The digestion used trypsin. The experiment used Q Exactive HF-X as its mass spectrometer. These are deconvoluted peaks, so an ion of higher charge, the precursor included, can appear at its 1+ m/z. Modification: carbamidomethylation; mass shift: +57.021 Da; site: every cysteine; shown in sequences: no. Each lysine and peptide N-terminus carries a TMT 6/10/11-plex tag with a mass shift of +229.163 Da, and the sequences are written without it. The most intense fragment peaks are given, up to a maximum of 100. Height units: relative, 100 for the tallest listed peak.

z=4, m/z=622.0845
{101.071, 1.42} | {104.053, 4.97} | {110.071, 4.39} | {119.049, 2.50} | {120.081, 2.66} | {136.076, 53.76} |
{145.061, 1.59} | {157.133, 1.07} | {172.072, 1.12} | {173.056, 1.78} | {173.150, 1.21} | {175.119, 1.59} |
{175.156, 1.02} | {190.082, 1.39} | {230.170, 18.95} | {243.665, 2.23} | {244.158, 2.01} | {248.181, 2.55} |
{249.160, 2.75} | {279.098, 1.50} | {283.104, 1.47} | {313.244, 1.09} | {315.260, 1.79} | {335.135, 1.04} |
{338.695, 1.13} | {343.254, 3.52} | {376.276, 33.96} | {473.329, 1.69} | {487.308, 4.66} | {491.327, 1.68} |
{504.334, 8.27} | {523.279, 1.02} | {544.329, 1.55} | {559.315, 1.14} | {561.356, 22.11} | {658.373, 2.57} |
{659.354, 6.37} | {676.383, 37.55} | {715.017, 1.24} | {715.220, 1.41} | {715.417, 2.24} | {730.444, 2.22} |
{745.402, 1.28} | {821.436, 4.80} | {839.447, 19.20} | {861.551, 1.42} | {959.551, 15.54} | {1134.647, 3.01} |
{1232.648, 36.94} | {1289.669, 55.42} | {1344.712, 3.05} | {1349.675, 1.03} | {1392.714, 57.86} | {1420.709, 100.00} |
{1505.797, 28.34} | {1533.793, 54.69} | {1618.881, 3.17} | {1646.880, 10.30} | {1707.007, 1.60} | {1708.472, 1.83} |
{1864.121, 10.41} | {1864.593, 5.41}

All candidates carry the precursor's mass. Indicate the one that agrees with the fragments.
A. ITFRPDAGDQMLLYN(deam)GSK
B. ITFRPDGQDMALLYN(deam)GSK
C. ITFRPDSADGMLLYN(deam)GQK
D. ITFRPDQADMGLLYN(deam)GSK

Option C.

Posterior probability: 99%
Fragment annotation: 376.276 = y1, 504.334 = y2, 561.356 = y3, 676.383 = y4, 338.695 = y4(2+), 839.447 = y5, 343.254 = b1, 959.551 = b6, 559.315 = b8(2+), 1232.648 = b9, 1289.669 = b10, 1420.709 = b11, 1533.793 = b12, 1646.880 = b13, 487.308 = y2-17, 244.158 = y2-17(2+), 544.329 = y3-17, 658.373 = y4-18, 659.354 = y4-17, 730.444 = b4-17, 315.260 = a1, 1392.714 = a11, 1505.797 = a12, 1618.881 = a13, 145.061 = internal DG-28, 173.056 = internal DG, 279.098 = internal YN(deam), 101.071 = imm. Q, 104.053 = imm. M, 120.081 = imm. F, 136.076 = imm. Y, 230.170 = tag ion